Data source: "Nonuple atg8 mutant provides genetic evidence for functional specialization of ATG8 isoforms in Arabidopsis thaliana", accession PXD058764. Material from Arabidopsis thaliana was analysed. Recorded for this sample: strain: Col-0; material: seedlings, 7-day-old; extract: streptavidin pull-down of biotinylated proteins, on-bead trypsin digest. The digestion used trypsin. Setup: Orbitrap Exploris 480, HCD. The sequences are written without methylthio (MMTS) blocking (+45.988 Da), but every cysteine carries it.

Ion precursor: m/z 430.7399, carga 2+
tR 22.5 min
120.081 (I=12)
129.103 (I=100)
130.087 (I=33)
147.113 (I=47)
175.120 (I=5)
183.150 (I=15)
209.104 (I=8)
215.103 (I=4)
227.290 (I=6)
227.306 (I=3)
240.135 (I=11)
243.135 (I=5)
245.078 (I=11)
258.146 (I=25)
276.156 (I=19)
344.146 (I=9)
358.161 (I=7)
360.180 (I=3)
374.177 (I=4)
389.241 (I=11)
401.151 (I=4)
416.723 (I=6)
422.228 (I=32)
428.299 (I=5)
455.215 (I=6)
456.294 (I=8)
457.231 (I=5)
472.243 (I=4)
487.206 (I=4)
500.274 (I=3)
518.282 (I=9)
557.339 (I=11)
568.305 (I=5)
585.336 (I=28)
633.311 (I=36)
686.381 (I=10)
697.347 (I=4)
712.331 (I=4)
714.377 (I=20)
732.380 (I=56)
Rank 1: KVDELEK
Confidence: 99%
Backbone bonds with an ion: 6 of 6; Neutral mass: 859.465 Da; Order not fixed by the main ion series: none
Fragment annotation: {"129.10": "y1-H2O", "130.09": "y1-NH3", "147.11": "y1", "215.10": "internal VD", "243.14": "internal EL", "245.08": "internal DE", "258.15": "y2-H2O", "276.16": "y2", "344.15": "internal VDE", "358.16": "internal DEL", "389.24": "y3", "422.23": "parent-NH3^2", "455.22": "b4-NH3", "457.23": "internal VDEL", "472.24": "b4", "487.21": "internal DELE", "500.27": "y4-H2O", "518.28": "y4", "568.31": "b5-NH3", "633.31": "y5", "697.35": "b6-NH3", "714.38": "b6", "732.38": "y6"}